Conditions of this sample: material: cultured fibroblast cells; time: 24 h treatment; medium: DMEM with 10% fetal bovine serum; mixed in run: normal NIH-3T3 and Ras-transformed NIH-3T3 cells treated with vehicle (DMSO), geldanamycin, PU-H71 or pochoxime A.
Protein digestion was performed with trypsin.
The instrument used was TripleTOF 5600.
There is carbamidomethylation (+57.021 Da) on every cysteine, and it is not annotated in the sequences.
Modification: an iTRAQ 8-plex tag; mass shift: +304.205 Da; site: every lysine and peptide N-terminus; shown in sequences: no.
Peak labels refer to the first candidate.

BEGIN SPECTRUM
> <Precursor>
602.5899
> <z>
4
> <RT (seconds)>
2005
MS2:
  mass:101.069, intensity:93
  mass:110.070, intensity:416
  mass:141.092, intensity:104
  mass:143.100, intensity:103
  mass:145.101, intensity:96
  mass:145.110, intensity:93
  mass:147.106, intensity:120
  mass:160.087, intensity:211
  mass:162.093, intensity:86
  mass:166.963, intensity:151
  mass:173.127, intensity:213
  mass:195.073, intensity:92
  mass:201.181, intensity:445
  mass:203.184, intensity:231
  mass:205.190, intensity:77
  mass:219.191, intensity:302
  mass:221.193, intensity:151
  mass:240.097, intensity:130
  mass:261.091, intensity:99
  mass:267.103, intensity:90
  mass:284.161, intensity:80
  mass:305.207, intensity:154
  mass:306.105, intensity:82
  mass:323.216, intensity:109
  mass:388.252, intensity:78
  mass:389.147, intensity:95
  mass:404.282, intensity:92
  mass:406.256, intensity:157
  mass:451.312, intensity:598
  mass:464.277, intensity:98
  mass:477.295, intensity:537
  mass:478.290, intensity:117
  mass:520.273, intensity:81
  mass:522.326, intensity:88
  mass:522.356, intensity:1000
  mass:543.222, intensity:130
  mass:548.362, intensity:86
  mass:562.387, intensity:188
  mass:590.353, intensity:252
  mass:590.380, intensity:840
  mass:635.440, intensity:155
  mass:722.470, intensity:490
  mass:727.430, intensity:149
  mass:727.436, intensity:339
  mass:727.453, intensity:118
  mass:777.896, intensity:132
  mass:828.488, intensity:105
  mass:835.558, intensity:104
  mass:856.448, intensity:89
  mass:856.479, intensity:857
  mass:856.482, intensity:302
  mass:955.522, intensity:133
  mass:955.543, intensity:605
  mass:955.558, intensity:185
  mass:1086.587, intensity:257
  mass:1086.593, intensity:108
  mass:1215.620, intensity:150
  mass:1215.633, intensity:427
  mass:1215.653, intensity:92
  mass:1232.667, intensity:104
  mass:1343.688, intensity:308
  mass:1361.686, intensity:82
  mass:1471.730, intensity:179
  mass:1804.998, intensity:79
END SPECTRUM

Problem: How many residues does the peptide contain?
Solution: Residue count: 16.

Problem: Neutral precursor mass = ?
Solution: By the relation M = (m/z − 1.00728) × 4, M is 2406.330 Da.

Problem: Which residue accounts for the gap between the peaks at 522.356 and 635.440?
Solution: Gap: 113.084 | Match: leucine or isoleucine (L/I) | Residue mass: 113.084

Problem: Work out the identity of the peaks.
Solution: 101.069 is immonium Q; 110.070 is immonium H; 261.091 is internal ME; 389.147 is internal MEQ; 406.256 is b(1); 451.312 is y(1); 477.295 is b(2); 522.356 is y(2); 562.387 is a(3); 590.380 is b(3); 635.440 is y(3); 722.470 is y(4); 727.436 is b(4); 777.896 is b(11)-H2O^2; 828.488 is a(5); 835.558 is y(5); 856.482 is b(5); 955.558 is b(6); 1086.593 is b(7); 1215.633 is b(8); 1343.688 is b(9); 1471.730 is b(10)

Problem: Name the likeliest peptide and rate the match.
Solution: {"TAIHEVMEQQTISIAK": "99%"}

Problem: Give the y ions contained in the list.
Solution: y1, y2, y3, y4 and y5.